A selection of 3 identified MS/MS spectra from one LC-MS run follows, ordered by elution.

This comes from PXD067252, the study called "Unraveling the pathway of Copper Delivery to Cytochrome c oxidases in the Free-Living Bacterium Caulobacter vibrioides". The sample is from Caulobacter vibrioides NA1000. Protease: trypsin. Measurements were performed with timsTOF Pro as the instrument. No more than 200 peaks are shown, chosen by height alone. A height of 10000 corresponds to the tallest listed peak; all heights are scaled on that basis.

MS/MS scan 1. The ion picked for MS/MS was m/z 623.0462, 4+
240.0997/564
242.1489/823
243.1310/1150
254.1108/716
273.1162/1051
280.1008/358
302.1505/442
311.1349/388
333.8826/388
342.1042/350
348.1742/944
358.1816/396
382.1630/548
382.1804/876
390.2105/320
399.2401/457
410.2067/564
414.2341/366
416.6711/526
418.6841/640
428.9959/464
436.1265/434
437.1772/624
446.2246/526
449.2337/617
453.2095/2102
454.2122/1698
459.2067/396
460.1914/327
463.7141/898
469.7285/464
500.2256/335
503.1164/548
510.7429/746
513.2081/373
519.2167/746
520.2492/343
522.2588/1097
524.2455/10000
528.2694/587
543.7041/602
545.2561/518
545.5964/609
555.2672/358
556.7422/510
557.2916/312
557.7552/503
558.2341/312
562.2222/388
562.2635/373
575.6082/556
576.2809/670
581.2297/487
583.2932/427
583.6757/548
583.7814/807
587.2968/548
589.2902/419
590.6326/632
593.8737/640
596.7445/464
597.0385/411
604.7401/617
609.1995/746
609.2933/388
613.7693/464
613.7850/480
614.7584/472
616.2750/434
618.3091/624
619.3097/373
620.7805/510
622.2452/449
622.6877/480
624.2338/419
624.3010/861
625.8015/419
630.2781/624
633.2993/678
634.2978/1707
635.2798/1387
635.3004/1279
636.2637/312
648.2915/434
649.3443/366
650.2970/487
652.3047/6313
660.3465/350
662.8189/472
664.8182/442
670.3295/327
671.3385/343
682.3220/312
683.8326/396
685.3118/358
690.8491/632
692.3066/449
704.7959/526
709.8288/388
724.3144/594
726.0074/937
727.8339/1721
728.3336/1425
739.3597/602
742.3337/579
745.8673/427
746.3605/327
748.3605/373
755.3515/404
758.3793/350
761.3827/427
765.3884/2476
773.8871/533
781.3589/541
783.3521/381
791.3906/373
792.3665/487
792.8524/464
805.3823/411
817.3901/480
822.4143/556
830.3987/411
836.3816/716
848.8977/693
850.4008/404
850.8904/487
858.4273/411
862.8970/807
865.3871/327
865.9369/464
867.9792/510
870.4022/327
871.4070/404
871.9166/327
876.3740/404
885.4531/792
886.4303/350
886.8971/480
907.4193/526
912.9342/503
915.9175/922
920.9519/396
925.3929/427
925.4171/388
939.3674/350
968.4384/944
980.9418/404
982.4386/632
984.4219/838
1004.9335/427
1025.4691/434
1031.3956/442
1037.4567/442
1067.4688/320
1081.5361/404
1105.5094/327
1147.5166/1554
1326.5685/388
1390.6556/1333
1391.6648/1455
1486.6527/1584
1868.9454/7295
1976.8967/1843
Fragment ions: y3 453.2095, y4 524.2455, y5 652.3047, y6 765.3884, y7 925.4171, y8 982.4386, y13++ 739.3597, y15++ 836.3816, y16++ 886.8971, y18 1976.8967, y21+++ 726.0074, b2 243.1310, b7 660.3465, b17+++ 522.2588, b18++ 862.8970, b18+++ 575.6082, y2-NH3 273.1162, y4-NH3++ 254.1108, y5-H2O 634.2978, y5-NH3 635.2798, y6-NH3 748.3605, y7-H2O 907.4193, y11-H2O++ 633.2993, b15-H2O 1390.6556, b17-H2O++ 773.8871, int. LQ 242.1489, y5-H2O isotope 635.3004, b15-H2O isotope 1391.6648
Proposed peptides:
- IEAGAAFGTGHHGTTVGC(+57.02)LQAYDR	confident, 99%

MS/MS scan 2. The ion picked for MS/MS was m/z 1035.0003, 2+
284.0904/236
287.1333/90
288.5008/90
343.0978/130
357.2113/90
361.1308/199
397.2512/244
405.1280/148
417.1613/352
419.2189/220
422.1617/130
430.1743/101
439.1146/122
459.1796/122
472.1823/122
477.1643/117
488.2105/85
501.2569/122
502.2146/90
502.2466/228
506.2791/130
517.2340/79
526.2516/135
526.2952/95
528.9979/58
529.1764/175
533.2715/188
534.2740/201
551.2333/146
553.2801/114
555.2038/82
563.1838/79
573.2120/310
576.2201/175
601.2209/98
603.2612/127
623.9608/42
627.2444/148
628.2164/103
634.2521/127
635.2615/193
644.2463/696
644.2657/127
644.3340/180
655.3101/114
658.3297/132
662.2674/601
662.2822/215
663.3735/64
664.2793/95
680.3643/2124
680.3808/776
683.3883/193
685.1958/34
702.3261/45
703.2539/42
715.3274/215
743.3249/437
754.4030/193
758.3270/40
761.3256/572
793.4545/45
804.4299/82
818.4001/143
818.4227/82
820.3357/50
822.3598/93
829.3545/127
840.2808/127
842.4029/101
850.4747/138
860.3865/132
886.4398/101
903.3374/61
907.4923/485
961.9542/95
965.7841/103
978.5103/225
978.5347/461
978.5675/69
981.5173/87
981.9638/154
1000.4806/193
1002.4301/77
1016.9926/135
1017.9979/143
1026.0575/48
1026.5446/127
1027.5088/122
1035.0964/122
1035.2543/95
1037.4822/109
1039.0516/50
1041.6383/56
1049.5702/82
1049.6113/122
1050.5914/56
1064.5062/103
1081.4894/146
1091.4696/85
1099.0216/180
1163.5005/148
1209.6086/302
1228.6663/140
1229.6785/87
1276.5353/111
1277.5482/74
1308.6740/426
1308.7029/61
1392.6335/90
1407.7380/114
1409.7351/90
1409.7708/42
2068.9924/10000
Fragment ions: y3 397.2512, y4 526.2952, y6 680.3808, y7 793.4545, y8 850.4747, y9 907.4923, y10 978.5347, y11 1049.5702, y12 1209.6086, y13 1308.6740, y14 1407.7380, b4 361.1308, b6 563.1838, b7 662.2674, b8 761.3256, b9 860.3865, b11 1091.4696, b14 1276.5353, b20++ 961.9542, b7-H2O 644.2463, b8-H2O 743.3249, b9-H2O 842.4029, b10-H2O 1002.4301, prec 2068.9924, int. DDSV 417.1613, b14 isotope 1277.5482
Proposed peptides:
- ASSDDSVVVC(+57.02)AAGGLPGELHK	confident, 99%

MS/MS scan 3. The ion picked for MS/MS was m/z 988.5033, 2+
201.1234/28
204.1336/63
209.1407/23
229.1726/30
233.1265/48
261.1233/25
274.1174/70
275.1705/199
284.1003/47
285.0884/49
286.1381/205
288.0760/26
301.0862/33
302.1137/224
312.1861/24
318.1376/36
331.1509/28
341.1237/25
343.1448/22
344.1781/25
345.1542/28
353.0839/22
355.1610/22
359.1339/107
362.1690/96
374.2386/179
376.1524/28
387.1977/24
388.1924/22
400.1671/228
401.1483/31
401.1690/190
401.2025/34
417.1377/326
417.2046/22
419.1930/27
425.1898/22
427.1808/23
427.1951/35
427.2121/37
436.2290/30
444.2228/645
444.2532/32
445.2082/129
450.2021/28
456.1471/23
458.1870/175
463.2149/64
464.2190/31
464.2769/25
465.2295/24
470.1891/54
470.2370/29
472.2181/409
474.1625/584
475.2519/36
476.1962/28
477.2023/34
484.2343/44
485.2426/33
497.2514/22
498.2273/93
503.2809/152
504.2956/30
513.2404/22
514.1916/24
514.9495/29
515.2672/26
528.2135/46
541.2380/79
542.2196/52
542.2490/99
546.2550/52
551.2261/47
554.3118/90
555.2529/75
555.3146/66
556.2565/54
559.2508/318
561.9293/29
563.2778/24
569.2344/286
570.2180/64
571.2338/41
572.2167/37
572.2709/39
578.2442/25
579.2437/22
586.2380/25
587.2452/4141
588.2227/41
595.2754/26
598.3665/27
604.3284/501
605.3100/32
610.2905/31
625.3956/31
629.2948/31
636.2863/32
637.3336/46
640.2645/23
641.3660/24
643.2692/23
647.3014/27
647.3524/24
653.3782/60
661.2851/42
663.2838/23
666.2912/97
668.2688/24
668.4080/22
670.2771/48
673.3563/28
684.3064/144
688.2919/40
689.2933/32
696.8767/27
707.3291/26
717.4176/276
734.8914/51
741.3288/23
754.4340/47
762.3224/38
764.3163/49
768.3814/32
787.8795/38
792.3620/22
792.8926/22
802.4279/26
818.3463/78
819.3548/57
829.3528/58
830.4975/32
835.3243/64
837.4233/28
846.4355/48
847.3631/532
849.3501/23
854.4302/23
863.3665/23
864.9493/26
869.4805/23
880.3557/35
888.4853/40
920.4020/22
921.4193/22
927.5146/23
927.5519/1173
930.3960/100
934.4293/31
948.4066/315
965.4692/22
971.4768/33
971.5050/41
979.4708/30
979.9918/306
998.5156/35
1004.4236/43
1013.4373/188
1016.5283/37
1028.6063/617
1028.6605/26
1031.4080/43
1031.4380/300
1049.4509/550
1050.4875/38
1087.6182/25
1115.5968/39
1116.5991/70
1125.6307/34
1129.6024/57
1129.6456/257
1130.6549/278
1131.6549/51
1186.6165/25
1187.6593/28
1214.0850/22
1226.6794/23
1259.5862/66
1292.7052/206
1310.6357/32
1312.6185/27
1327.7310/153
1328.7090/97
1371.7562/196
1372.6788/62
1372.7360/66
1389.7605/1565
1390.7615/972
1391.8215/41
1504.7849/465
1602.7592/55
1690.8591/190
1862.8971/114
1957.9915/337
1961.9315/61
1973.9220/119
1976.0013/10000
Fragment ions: y2 204.1336, y3 275.1705, y4 374.2386, y5 503.2809, y6 604.3284, y7 717.4176, y8 830.4975, y9 927.5519, y9++ 464.2769, y10 1028.6063, y11 1129.6456, y12 1292.7052, y13 1389.7605, y14 1504.7849, y15 1690.8591, y17 1862.8971, b3 286.1381, b4 472.2181, b5 587.2452, b7 847.3631, b8 948.4066, b9 1049.4509, b11 1259.5862, b12 1372.6788, b14 1602.7592, y13-H2O 1371.7562, y13-NH3 1372.7360, y15-NH3++ 837.4233, b5-H2O 569.2344, b6-H2O 666.2912, b7-H2O 829.3528, b8-H2O 930.3960, b9-H2O 1031.4380, a4 444.2228, a5 559.2508, prec-NH3++ 979.9918, prec 1976.0013, int. PY-CO 233.1265, int. PY 261.1233, int. DW-CO 274.1174, int. DW 302.1137, int. ITE 344.1781, int. GDW 359.1339, int. PYT 362.1690, int. DPY 376.1524, int. TEVA 401.2025, int. DWD 417.1377, int. PYTT 463.2149, int. GDWD 474.1625, int. DWDP 514.1916, int. PYTTPI 673.3563, int. PYTT isotope 464.2190, y11 isotope 1130.6549, y11 2nd isotope 1131.6549, y13 isotope 1390.7615
Proposed peptides:
- LGDWDPYTTPIITEVAGK	confident, 99%